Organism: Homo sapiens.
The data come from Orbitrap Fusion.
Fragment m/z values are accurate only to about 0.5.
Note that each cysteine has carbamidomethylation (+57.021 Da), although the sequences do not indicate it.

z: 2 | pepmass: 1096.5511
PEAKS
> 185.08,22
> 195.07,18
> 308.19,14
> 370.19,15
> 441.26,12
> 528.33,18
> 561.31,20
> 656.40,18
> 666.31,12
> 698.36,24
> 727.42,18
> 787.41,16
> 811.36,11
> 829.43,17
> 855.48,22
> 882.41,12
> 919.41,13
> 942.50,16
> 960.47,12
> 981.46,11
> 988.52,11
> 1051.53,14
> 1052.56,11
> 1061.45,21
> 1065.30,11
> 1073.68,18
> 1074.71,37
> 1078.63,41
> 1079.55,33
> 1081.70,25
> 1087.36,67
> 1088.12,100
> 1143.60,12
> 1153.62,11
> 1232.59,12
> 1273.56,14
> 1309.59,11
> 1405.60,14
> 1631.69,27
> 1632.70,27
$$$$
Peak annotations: none made
Possible identities: none found
Precursor neutral mass: 2191.088 Da